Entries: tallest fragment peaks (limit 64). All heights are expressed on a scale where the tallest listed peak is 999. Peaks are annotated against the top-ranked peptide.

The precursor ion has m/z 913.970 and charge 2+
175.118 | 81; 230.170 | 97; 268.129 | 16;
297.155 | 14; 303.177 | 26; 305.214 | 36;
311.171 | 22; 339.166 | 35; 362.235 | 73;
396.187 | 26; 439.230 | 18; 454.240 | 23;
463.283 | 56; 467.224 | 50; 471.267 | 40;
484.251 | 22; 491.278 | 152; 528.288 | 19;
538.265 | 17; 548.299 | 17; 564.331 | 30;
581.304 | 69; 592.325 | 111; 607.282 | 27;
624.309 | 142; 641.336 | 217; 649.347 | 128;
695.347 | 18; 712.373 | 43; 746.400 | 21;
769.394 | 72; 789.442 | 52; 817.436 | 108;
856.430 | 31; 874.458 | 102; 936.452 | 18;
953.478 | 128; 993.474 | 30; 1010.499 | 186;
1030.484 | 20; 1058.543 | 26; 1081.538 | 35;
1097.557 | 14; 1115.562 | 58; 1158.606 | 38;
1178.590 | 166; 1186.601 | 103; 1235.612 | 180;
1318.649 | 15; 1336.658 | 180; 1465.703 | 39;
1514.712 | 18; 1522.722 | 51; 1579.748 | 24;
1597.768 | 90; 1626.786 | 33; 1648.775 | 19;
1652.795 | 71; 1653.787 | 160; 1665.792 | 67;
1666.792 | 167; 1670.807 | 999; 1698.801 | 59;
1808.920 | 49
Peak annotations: y1 = 175.118; y3 = 303.177; y5 = 471.267; y6 = 528.288; y7 = 641.336; y8 = 712.373; y9 = 769.394; y10 = 856.430; y11 = 953.478; y12 = 1010.499; y13 = 1081.538; y14 = 1178.590; y15 = 1235.612; y16 = 1336.658; y17 = 1465.703; b1 = 362.235; b2 = 491.278; b3 = 592.325; b4 = 649.347; b5 = 746.400; b6 = 817.436; b7 = 874.458; b9 = 1058.543; b10 = 1115.562; b11 = 1186.601; y5-NH3 = 454.240; y7-NH3 = 624.309; y8-NH3 = 695.347; y11-NH3 = 936.452; y12-NH3 = 993.474; y16-H2O = 1318.649; b10-H2O = 1097.557; a2 = 463.283; a3 = 564.331; a6 = 789.442; a11 = 1158.606; int P(+15.99)GP = 268.129; int PAGA = 297.155; int AP(+15.99)GP = 339.166; int P(+15.99)GPAG = 396.187; int PAGPSG = 467.224; tag ion = 305.214
Match: (+304.21)-GETGPAGPSGAP(+15.99)GPAGAR (probable, 90%)
Mods: a TMTpro tag on the N-terminus and oxidation on P12; Chemical formula: C70[13C]7H124N22[15N]2O27; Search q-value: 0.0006; Species: Mus musculus; Neutral mass: 1825.925 Da; Order not fixed by the main ion series: P14-A15, G16-A17

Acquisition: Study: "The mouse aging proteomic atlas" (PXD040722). Sample organism: Mus musculus. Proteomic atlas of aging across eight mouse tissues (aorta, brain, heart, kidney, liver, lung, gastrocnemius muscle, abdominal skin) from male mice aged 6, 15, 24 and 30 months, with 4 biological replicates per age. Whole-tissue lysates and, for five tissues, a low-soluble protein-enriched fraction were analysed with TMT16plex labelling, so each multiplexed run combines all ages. Conditions of this sample: strain: C57BL/6J; genotype: wild type; mixed in run: ages 6, 15, 24 and 30 months. The enzyme used for digestion was trypsin. Run on Orbitrap Fusion Lumos.